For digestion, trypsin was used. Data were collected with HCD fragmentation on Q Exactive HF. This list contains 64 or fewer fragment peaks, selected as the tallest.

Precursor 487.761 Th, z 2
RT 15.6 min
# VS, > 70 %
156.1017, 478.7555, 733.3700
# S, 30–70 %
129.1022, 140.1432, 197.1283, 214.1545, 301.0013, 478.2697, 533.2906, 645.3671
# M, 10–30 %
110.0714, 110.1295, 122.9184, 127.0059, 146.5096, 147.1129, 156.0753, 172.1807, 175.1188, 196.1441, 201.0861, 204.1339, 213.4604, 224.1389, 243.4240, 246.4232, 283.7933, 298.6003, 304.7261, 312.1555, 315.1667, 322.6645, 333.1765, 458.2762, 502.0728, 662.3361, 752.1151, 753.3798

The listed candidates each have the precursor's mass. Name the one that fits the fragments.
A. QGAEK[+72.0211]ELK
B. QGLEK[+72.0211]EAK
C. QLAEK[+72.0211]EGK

C. Matched b and y ions by option: 1 for A, 1 for B and 6 for C.

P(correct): 90%
Interpreted peaks:
- y1-H2O, 129.1022
- y1, 147.1129
- internal AE, 201.0861
- y2, 204.1339
- a2, 214.1545
- b2-H2O, 224.1389
- y3-H2O, 315.1667
- y5-H2O²⁺, 322.6645
- y3, 333.1765
- precursor-H2O²⁺, 478.7555
- y4, 533.2906
- y5, 662.3361
- y6, 733.3700
- b6-H2O, 753.3798